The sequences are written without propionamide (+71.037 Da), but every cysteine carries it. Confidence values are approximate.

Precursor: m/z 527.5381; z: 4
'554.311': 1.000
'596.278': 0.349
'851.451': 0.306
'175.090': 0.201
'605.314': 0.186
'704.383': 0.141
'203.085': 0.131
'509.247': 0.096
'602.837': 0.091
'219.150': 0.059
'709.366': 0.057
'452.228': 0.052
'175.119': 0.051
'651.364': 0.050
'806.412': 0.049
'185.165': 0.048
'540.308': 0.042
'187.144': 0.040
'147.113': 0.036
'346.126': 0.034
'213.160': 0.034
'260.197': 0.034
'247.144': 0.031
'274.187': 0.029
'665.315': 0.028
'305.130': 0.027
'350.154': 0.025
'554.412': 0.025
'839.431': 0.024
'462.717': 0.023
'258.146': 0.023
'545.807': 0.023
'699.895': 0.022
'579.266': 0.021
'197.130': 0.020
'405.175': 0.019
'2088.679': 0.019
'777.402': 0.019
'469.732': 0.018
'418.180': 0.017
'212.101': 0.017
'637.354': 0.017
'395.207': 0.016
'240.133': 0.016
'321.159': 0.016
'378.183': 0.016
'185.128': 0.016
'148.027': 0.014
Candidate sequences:
1) KEEAPSLRPVPPPISGGGYR	confident, 99%
PTMs: none; Calculated monoisotopic mass: 2106.1222 Da; Precursor error: +0.5 ppm; Intensity explained: 54%; Backbone bonds with an ion: 10 of 19; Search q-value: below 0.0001; Measured neutral mass: 2106.123 Da
Matched peaks: 175.12 y1; 395.21 y3; 452.23 y4; 509.25 y5; 596.28 y6; 709.37 y7; 806.41 y8; 258.15 b2; 554.31 b10²⁺; 602.84 b11²⁺; 651.36 b12²⁺; 699.90 b13²⁺; 321.16 y2-NH3; 378.18 y3-NH3; 240.13 b2-H2O; 545.81 b10-NH3²⁺; 197.13 PV internal

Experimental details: Species sampled: Bos taurus. Recorded for this sample: strain: German Holstein; material: kidney cortex and medulla; medium: total mixed ration, 15% crude protein. The enzyme used for digestion was trypsin. Note that the instrument was Q Exactive HF.